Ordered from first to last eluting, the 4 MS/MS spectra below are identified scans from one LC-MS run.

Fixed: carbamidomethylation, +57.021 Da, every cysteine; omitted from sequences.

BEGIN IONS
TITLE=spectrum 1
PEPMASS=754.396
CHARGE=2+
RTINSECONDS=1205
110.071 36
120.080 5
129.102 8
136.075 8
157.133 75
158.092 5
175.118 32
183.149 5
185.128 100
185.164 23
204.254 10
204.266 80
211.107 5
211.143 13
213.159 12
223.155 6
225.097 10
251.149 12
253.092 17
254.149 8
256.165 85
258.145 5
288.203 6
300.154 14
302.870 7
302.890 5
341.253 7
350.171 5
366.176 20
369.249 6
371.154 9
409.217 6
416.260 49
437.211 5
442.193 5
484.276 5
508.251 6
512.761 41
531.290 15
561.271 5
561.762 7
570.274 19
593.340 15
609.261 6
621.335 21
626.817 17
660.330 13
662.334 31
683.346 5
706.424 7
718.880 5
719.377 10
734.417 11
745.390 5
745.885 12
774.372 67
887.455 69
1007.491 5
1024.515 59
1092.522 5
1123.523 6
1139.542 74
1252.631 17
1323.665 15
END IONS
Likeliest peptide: ALAIDHLNEDQLR, 0.99
Chemical formula: C64H106N20O22; Calculated monoisotopic mass: 1506.7791 Da; Bonds covered: 12 of 12
Matched peaks: 110.071 imm. H | 157.133 a2 | 158.092 y1-NH3 | 175.118 y1 | 185.128 b2 | 223.155 HL-CO internal | 225.097 DH-CO internal | 251.149 HL internal | 253.092 DH internal | 256.165 b3 | 288.203 y2 | 300.154 AID internal | 341.253 a4 | 366.176 IDH internal | 369.249 b4 | 416.260 y3 | 437.211 AIDH internal | 484.276 b5 | 512.761 y8++ | 531.290 y4 | 561.271 y9-H2O++ | 561.762 y9-NH3++ | 570.274 y9++ | 593.340 a6 | 621.335 b6 | 626.817 y10++ | 660.330 y5 | 662.334 y11++ | 706.424 a7 | 718.880 y12++ | 734.417 b7 | 745.390 prec-H2O++ | 745.885 prec-NH3++ | 774.372 y6 | 887.455 y7 | 1007.491 y8-NH3 | 1024.515 y8 | 1092.522 b10 | 1139.542 y9 | 1252.631 y10 | 1323.665 y11

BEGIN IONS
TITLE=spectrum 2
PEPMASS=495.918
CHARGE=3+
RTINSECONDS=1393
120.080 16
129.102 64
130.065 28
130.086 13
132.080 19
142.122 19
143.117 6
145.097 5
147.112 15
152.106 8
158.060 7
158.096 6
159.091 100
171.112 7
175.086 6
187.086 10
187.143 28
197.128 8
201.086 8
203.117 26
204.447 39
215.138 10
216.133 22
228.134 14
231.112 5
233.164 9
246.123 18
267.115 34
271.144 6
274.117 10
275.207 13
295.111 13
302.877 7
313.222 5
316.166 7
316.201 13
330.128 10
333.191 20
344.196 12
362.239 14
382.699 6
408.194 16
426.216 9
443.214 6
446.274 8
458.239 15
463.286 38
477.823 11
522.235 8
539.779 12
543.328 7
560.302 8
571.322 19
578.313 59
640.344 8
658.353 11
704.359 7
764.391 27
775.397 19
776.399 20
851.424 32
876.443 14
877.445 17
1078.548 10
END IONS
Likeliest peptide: M(ox)FIGGLSWDTSKK, 0.99
Chemical formula: C67H104N16O20S; Calculated monoisotopic mass: 1484.7334 Da; Bonds covered: 10 of 12
Matched peaks: 120.080 imm. F | 129.102 y1-H2O | 130.086 y1-NH3 | 143.117 IG-CO internal | 147.112 y1 | 159.091 imm. W | 171.112 IG internal | 216.133 SK internal | 228.134 IGG internal | 231.112 b2-CH4SO | 246.123 SW-CO internal | 267.115 a2 | 274.117 SW internal | 275.207 y2 | 295.111 b2 | 344.196 b3-CH4SO | 362.239 y3 | 382.699 y6++ | 408.194 b3 | 426.216 y7++ | 458.239 b5-CH4SO | 463.286 y4 | 522.235 b5 | 539.779 y10++ | 560.302 y5-H2O | 571.322 b6-CH4SO | 578.313 y5 | 658.353 b7-CH4SO | 764.391 y6 | 851.424 y7 | 1078.548 y10
Apparently also in the isolation window: LTAEELWK (2+), giving 215.138 b2 | 333.191 y2 | 446.274 y3 | 704.359 y5 | 775.397 y6 | 876.443 y7

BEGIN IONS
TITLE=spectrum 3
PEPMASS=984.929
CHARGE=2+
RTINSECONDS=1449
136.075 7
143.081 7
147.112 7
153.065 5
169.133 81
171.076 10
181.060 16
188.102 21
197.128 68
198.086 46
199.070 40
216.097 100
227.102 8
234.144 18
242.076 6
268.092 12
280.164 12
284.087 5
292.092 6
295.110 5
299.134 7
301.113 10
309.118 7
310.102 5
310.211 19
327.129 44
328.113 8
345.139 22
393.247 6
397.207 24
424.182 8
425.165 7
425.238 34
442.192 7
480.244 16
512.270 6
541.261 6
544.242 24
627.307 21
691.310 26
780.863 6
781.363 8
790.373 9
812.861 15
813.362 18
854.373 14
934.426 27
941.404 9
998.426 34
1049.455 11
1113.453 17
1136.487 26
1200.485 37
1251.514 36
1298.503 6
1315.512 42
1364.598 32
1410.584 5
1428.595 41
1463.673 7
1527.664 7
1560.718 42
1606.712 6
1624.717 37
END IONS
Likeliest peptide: NTEPVLDSDGSYFM(ox)YSK, 0.99
Chemical formula: C86H125N19O32S; Calculated monoisotopic mass: 1967.8459 Da; Bonds covered: 15 of 16
Matched peaks: 136.075 imm. Y | 147.112 y1 | 169.133 PV-CO internal | 188.102 a2 | 197.128 PV internal | 198.086 b2-H2O | 199.070 b2-NH3 | 216.097 b2 | 227.102 EP internal | 234.144 y2 | 295.110 FM(ox) internal | 310.211 PVL internal | 327.129 b3-H2O | 328.113 b3-NH3 | 345.139 b3 | 397.207 y3 | 424.182 b4-H2O | 425.165 b4-NH3 | 425.238 PVLD internal | 442.192 b4 | 480.244 y4-CH4SO | 512.270 PVLDS internal | 541.261 b5 | 544.242 y4 | 691.310 y5 | 780.863 y14-CH4SO++ | 781.363 y14-CH4SO++ M+1 | 790.373 y6-CH4SO | 812.861 y14++ | 813.362 y14++ M+1 | 854.373 y6 | 934.426 y8-CH4SO | 941.404 y7 | 998.426 y8 | 1049.455 y9-CH4SO | 1113.453 y9 | 1136.487 y10-CH4SO | 1200.485 y10 | 1251.514 y11-CH4SO | 1315.512 y11 | 1364.598 y12-CH4SO | 1410.584 y12-H2O | 1428.595 y12 | 1463.673 y13-CH4SO | 1527.664 y13 | 1560.718 y14-CH4SO | 1606.712 y14-H2O | 1624.717 y14

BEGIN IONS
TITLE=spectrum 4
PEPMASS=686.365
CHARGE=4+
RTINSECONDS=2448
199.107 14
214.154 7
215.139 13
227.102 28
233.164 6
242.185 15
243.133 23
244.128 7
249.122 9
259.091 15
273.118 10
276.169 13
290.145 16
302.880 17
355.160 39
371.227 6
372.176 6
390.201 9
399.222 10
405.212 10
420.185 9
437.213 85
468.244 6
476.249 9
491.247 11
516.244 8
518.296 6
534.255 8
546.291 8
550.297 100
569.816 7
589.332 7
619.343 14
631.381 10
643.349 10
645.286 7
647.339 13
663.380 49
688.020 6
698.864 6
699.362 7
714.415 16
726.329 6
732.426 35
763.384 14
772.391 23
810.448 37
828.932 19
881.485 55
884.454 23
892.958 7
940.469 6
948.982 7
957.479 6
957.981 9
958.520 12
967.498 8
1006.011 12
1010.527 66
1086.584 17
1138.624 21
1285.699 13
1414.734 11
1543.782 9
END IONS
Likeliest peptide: IKIEFTPEQIEEFKEAFLLFDR, 0.99
Chemical formula: C130H196N28O37; Calculated monoisotopic mass: 2741.4316 Da; Bonds covered: 17 of 21
Matched peaks: 199.107 TP internal | 215.139 IE-CO internal | 227.102 PE internal | 242.185 b2 | 243.133 IE internal | 249.122 FT internal | 259.091 EE internal | 273.118 y2-NH3 | 276.169 FK internal | 290.145 y2 | 355.160 PEQ internal | 371.227 KIE internal | 372.176 IEE internal | 390.201 IEF internal | 405.212 EFK internal | 420.185 y3-NH3 | 437.213 y3 | 468.244 PEQI internal | 476.249 FKEA internal | 491.247 IEFT internal | 518.296 KIEF internal | 534.255 EEFK internal | 550.297 y4 | 569.816 y9++ | 631.381 b5 | 643.349 y10++ | 663.380 y5 | 698.864 y11-H2O++ | 699.362 y11-NH3++ | 714.415 b6-H2O | 726.329 PEQIEE internal | 732.426 b6 | 763.384 y12-H2O++ | 772.391 y12++ | 810.448 y6 | 828.932 y13++ | 881.485 y7 | 884.454 y14-NH3++ | 892.958 y14++ | 957.479 y15++ | 957.981 y15++ M+1 | 958.520 b8 | 1006.011 y16++ | 1010.527 y8 | 1086.584 b9 | 1138.624 y9 | 1285.699 y10 | 1414.734 y11 | 1543.782 y12

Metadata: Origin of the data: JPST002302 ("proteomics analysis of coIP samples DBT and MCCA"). The sample was prepared from Mus musculus. Conditions of this sample: genotype: wild type; treatment: anti-MCCA antibody pull-down. Proteins were digested with trypsin. Precursors were fragmented using HCD; instrument: Q Exactive.